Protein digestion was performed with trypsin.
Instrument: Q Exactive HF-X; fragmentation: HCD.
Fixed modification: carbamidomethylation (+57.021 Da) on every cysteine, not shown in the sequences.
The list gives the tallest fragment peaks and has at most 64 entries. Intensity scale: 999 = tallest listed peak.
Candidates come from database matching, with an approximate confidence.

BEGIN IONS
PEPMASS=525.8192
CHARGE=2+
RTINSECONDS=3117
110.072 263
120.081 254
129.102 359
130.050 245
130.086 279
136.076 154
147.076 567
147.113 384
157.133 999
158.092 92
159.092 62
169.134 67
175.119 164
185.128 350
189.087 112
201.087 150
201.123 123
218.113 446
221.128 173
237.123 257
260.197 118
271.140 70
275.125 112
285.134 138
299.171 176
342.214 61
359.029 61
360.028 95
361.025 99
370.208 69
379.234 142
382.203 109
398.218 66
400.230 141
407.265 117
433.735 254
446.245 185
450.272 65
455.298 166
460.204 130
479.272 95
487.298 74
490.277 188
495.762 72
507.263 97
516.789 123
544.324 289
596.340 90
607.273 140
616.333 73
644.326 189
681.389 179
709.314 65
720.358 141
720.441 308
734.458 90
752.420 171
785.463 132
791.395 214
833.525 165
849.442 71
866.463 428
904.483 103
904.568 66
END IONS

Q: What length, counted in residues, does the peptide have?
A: 9 residues in total.

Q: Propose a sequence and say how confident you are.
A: LK[GG]VPPAIAQ
How sure: 98%

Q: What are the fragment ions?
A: 147.08 [y1], 218.11 [y2], 596.34 [y6], 455.30 [b3], 720.44 [b6], 833.53 [b7], 904.57 [b8], 130.05 [y1-NH3], 201.09 [y2-NH3]

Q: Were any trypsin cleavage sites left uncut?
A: The peptide contains none.